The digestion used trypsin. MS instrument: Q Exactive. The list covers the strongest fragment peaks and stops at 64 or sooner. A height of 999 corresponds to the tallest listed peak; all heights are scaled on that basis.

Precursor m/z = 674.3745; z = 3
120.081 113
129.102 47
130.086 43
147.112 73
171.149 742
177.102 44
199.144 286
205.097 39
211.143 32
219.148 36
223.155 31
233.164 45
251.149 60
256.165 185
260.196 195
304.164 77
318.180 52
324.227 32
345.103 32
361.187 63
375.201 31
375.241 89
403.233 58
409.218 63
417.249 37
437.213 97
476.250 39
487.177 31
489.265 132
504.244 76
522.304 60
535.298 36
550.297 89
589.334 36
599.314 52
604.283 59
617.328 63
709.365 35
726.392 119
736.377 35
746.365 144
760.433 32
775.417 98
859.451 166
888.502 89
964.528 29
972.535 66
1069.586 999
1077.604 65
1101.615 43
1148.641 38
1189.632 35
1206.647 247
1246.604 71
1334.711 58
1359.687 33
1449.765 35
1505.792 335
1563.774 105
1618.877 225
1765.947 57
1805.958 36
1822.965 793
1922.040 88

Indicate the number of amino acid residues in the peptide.
The peptide is 19 residues long.

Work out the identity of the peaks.
Imm-F = 120.08, y1-H2O = 129.10, y1-NH3 = 130.09, y1 = 147.11, a2 = 171.15, int. GF-CO = 177.10, b2 = 199.14, int. GF = 205.10, int. PI = 211.14, int. LH-CO = 223.16, int. LH = 251.15, b3 = 256.17, y2 = 260.20, int. VGF = 304.16, int. GFI = 318.18, int. PIL = 324.23, int. DND = 345.10, int. GFIG = 375.20, a4 = 375.24, b4 = 403.23, int. VGFI = 417.25, int. GELH = 437.21, y4 = 489.27, y10++ = 535.30, y7 = 746.37, y8 = 859.45, y9 = 972.54, y10 = 1069.59, y11 = 1206.65, y14 = 1505.79, y15 = 1618.88, y16 = 1765.95, y17 = 1822.97, y18 = 1922.04

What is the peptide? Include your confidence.
VVGFIGELHPILAADNDLK, almost certain, 99%

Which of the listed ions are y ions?
y1, y2, y4, y7, y8, y9, y10, y11, y14, y15, y16, y17 and y18.

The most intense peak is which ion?
The m/z 1069.586 peak is y10, meaning the last 10 residues (PILAADNDLK), charge 1+.

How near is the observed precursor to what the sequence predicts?
The m/z should be 674.3737 in theory, so the error is +1.2 ppm.